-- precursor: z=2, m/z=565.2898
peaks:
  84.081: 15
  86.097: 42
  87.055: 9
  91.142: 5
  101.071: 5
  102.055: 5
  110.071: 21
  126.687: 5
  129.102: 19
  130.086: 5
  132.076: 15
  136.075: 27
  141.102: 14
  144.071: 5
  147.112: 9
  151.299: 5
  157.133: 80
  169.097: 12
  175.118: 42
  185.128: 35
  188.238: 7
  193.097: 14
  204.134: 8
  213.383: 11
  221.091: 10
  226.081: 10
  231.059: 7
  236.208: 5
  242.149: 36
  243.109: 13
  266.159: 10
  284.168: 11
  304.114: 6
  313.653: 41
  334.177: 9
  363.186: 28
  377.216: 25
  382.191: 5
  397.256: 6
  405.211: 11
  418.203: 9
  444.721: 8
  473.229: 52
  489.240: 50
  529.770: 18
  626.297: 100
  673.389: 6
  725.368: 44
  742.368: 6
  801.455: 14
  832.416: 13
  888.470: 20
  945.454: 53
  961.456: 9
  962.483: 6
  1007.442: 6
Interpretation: ALGYVHAQDR [confident, 99%]
Mods: none; Formula: C49H76N16O15; Theoretical neutral mass: 1128.5676 Da; Precursor mass error: -2.3 ppm; Bond coverage: 8 of 9; From protein: Penicillin acylase family protein (V1I91_13205, A0ABU7IW37); Protein positions: 69-78; Order not fixed by the main ion series: Q8-D9
Fragment ions: {"626.297": "y5", "157.133": "a2", "945.454": "y8", "473.229": "y8++", "489.240": "y4", "725.368": "y6", "86.097": "immonium L/I", "175.118": "y1", "313.653": "y5++", "242.149": "b3", "185.128": "b2", "363.186": "y6++", "136.075": "immonium Y", "377.216": "a4", "110.071": "immonium H", "529.770": "y9++", "193.097": "int. GY-CO", "405.211": "b4", "221.091": "int. GY", "418.203": "y3", "334.177": "int. LGY", "444.721": "y7++", "101.071": "immonium Q"}

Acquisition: The sample was sourced from Maribacter sp. MAR_2009_72. Conditions of this sample: strain: MAR_2009_72 (DSM 29384); material: cells; medium: HaHa_100V with 0.3 g/L casamino acids; treatment: galactose; dose: 2 g/L; time: harvest at OD600 0.25. Proteolytic enzyme: trypsin. Recorded with HCD fragmentation (instrument: Q Exactive HF).